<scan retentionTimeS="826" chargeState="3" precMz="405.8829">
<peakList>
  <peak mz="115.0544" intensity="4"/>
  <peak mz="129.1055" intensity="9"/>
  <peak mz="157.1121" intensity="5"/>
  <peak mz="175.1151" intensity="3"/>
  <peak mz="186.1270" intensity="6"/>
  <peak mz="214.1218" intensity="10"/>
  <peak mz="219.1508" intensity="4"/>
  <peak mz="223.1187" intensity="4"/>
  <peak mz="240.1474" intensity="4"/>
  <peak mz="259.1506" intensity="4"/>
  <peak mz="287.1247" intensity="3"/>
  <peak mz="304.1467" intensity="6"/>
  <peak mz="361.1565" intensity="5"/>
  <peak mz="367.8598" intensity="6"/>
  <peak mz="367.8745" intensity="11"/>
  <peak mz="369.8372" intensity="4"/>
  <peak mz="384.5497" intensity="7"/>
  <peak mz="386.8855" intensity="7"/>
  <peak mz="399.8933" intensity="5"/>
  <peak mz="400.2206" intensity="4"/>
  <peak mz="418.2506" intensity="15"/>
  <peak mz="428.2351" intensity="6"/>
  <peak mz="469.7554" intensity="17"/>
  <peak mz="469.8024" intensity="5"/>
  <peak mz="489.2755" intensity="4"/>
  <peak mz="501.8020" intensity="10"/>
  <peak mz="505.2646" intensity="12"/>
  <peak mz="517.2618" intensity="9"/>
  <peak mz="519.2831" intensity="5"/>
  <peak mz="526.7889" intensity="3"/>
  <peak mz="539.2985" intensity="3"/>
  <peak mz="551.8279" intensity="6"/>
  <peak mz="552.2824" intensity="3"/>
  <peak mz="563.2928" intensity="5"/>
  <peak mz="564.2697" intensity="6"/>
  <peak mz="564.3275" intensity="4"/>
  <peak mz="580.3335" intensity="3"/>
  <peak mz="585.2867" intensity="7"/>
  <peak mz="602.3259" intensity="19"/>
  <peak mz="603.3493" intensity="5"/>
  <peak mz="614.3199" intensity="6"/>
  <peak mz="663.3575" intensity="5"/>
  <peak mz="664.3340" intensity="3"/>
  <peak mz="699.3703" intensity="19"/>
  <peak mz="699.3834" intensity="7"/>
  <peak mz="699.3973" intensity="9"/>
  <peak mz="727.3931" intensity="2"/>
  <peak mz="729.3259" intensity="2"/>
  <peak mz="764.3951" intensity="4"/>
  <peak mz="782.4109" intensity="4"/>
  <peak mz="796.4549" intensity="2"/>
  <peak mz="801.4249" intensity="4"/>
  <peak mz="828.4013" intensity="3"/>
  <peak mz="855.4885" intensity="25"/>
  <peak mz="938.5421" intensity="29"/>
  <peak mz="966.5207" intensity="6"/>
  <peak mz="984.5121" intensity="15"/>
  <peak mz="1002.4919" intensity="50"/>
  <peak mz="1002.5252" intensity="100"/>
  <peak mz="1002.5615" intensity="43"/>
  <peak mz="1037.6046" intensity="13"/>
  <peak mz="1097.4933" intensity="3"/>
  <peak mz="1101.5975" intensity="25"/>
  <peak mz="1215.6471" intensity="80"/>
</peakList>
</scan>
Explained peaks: 115.0544 = b2, 157.1121 = y1-H2O, 175.1151 = y1, 186.1270 = a3, 214.1218 = b3, 361.1565 = b4, 367.8745 = y10+++, 384.5497 = parent-CH4SO+++, 399.8933 = parent-H2O+++, 400.2206 = parent-NH3+++, 418.2506 = y4, 428.2351 = y8++, 505.2646 = y5, 517.2618 = b5, 585.2867 = y6-NH3, 602.3259 = y6, 614.3199 = b6, 699.3834 = y7, 855.4885 = y8, 984.5121 = y9-H2O, 1002.5252 = y9, 1037.6046 = y10-CH4SO, 1101.5975 = y10, 1215.6471 = parent
First choice: GGVM[Oxidation]RPPSSGVR
Certainty: 0.99
Molecular formula: C49H86N18O16S; Calculated mass: 1214.6190 Da; Error: +6.5 ppm; Bond coverage: 8 of 11; Residues whose order the peaks leave open: S9-V11

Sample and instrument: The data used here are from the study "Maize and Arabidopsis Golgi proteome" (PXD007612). Organisms in this study: Arabidopsis thaliana and Zea mays. The study compares the proteomes of ER and Golgi membranes isolated by flotation centrifugation from etiolated maize coleoptiles and young Arabidopsis leaves, focusing on cell wall synthesis enzymes. Maize Golgi membranes were further separated by free-flow electrophoresis into fractions to examine how the proteins are distributed across them. Protein cleavage by trypsin. Instrument: TripleTOF 5600.